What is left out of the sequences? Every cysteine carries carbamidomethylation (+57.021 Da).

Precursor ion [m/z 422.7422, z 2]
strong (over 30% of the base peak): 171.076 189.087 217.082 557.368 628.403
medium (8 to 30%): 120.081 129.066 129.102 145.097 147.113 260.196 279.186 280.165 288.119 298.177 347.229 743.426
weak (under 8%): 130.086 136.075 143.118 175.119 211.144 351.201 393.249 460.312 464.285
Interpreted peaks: 129.102 -> y1-H2O, 130.086 -> y1-NH3, 147.113 -> y1, 189.087 -> a2, 211.144 -> int(PL), 217.082 -> b2, 260.196 -> y2, 279.186 -> y5^2, 280.165 -> int(PLS-H2O), 288.119 -> b3, 298.177 -> int(PLS), 347.229 -> y3, 460.312 -> y4, 557.368 -> y5, 628.403 -> y6, 743.426 -> y7
Leading candidate: TDAPLSIK
Match confidence: almost certain, 99%
Chemical formula: C37H65N9O13; Monoisotopic mass: 843.4702 Da; Matched intensity: 79%; From protein: Heat shock protein 90, putative (BN1205_014980, A0A0F7UMP6); Residues: 421-428; Measured neutral mass: 843.470 Da; Order taken from the database: none

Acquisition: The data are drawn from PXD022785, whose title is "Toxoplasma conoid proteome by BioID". Taxonomy: Toxoplasma gondii RH. Experimental condition: strain: RH Δku80 TATi; material: tachyzoites; treatment: biotin; dose: 150 µM; time: 24 h; medium: ED1 medium in human foreskin fibroblasts; extract: streptavidin pulldown. The sample was digested using trypsin. What were the spectra measured on? Q Exactive.